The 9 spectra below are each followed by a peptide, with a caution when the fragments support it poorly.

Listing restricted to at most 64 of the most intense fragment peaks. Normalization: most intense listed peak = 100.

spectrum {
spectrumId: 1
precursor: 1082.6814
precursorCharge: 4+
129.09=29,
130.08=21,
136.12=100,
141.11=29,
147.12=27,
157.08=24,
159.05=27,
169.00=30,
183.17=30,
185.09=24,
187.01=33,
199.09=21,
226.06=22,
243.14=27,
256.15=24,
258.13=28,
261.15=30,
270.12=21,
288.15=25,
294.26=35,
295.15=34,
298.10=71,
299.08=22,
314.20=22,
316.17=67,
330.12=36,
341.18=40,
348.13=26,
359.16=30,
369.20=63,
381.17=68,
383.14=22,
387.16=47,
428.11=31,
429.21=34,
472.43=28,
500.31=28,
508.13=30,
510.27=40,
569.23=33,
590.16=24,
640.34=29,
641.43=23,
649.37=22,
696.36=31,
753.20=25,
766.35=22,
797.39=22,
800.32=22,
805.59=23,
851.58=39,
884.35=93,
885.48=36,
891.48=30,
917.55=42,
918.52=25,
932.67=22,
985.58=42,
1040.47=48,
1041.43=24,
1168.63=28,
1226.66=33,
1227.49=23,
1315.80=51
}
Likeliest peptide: none found

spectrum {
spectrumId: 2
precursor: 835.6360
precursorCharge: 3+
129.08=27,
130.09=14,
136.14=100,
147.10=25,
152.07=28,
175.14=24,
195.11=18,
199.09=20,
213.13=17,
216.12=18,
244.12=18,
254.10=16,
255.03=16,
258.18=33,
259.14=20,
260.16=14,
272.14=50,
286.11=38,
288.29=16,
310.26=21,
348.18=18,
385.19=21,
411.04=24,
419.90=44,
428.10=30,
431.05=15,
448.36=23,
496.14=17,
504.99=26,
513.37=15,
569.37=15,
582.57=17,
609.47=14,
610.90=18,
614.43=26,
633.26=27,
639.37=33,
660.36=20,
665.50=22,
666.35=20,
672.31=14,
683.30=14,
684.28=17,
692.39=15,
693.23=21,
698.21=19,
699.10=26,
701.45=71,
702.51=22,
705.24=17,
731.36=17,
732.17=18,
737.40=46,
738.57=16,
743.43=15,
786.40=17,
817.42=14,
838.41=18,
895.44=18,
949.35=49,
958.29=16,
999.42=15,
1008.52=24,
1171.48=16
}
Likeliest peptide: not identified

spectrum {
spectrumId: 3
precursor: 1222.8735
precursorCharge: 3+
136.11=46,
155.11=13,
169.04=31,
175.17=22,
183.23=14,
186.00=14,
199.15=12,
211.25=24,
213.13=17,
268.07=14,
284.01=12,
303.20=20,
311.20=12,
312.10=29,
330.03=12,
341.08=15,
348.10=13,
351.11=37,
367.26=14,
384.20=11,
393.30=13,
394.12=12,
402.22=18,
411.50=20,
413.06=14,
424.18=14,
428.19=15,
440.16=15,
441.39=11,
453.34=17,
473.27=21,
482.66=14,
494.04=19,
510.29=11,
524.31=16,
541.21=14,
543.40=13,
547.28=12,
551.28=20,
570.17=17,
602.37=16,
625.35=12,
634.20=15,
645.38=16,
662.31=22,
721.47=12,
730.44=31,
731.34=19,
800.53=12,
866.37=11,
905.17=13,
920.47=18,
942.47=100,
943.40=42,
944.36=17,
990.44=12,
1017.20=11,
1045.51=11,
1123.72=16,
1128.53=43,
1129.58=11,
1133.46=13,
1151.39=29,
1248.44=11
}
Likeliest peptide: unassigned

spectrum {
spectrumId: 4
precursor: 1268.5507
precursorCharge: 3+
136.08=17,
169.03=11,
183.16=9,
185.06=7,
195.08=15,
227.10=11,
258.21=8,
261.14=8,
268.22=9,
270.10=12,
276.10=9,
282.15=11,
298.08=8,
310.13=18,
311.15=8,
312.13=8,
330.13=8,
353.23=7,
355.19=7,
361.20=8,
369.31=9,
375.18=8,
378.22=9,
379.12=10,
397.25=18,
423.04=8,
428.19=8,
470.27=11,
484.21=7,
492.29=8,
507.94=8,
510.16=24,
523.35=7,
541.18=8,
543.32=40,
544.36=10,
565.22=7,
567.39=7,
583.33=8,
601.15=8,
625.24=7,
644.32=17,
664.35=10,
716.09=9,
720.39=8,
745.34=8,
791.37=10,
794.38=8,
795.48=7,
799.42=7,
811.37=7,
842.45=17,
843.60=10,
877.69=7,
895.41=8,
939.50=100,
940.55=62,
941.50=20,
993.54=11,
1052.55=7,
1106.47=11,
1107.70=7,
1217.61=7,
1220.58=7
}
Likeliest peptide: GHDLSPLASDILT(+79.97)NT(+79.97)SGSMDEGDDYLPPTTPAVEK (prob. 15%) / GHDLSPLASDILT(+79.97)NTS(+79.97)GSMDEGDDYLPPTTPAVEK (prob. 15%) / GHDLSPLASDILT(+79.97)NTSGS(+79.97)MDEGDDYLPPTTPAVEK (prob. 15%) / GHDLSPLASDILTNTS(+79.97)GS(+79.97)MDEGDDYLPPTTPAVEK (prob. 10%)
Too few site-determining ions to place the modification firmly.
Ions assigned for the leading candidate: y2 276.10 | y3 375.18 | y5 543.32 | y6 644.32 | y7 745.34 | y8 842.45 | y9 939.50 | y9++ 470.27 | y10 1052.55 | b2 195.08 | b3 310.13 | b4 423.04 | b5 510.16 | b7 720.39 | b8 791.37 | b10 993.54 | b11 1106.47 | y2-H2O 258.21 | y4-H2O 428.19 | b5-H2O 492.29 | b15-H3PO4++ 799.42 | a3 282.15 | immonium Y 136.08 | y5 iso1 544.36 | y8 iso1 843.60 | y9 iso1 940.55

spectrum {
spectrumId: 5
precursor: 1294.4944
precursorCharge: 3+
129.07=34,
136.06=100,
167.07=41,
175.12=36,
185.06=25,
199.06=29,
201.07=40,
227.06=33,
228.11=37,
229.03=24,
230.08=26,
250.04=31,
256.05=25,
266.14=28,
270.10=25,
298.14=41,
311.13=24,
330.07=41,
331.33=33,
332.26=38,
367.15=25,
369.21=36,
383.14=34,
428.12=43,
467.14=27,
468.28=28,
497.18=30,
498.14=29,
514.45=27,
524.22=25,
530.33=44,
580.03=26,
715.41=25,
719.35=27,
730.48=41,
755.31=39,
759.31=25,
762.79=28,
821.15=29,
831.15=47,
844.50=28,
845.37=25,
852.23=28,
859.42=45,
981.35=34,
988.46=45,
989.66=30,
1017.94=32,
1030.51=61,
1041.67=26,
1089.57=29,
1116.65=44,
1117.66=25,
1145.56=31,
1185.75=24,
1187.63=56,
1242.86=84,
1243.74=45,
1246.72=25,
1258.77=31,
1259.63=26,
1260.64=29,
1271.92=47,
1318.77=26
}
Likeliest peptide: no peptide assigned

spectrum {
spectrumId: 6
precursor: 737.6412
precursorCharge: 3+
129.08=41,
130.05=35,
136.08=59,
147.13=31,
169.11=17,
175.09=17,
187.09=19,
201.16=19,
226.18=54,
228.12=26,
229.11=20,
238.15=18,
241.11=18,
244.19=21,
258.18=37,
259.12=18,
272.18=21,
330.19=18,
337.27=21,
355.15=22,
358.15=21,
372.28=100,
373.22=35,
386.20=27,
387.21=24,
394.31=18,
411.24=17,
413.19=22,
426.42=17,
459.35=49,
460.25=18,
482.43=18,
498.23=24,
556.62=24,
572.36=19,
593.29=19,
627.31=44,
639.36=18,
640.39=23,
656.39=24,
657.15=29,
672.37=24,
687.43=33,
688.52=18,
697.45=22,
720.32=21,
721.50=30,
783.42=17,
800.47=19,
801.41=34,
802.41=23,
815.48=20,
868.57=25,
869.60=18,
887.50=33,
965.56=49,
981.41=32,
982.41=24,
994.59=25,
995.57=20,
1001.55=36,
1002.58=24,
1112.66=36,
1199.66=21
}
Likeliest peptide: not identified

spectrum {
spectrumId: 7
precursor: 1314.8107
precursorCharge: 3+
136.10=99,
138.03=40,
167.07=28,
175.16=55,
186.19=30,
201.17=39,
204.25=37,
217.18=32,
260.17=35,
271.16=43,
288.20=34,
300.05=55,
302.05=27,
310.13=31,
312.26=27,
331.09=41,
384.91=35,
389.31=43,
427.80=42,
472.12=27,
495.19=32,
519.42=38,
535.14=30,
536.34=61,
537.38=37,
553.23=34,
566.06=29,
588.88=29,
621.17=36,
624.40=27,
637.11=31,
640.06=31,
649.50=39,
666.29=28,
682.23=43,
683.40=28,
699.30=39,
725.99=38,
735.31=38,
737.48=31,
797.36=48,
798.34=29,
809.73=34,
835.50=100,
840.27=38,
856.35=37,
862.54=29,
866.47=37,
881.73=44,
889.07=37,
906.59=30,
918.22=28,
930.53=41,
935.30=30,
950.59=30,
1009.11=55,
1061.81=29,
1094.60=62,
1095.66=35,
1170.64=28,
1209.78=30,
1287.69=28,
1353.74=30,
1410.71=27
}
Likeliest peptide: no peptide assigned

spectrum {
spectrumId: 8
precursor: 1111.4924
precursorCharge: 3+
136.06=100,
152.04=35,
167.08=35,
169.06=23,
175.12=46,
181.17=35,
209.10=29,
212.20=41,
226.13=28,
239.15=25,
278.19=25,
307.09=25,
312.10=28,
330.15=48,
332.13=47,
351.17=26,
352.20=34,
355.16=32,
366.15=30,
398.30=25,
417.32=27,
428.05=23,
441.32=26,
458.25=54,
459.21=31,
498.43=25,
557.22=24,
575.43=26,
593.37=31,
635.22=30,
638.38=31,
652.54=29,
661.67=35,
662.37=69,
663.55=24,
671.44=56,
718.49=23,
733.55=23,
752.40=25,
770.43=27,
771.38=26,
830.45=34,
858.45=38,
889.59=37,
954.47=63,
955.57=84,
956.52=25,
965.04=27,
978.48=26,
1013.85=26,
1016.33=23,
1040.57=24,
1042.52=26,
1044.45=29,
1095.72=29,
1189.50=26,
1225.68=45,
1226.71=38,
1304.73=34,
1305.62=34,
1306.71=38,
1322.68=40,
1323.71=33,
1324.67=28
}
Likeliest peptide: unknown

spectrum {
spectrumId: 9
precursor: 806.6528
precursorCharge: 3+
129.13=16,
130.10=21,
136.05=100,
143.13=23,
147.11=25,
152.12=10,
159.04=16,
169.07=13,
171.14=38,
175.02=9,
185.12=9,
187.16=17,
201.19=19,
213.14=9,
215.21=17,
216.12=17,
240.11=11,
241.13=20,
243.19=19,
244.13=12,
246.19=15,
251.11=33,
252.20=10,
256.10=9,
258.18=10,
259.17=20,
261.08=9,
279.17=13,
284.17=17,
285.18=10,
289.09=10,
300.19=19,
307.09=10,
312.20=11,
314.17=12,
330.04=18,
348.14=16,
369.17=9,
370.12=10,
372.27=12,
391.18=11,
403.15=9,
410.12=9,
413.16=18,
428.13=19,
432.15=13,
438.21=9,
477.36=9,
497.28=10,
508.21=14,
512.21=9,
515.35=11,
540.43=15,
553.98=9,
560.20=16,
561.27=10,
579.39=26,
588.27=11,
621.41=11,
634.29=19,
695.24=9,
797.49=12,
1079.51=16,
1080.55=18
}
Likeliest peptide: no confident match

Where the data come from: Taxonomy: Mus musculus. The data come from Orbitrap Fusion Lumos. Fragment masses are of low resolution, good to about 0.5 m/z.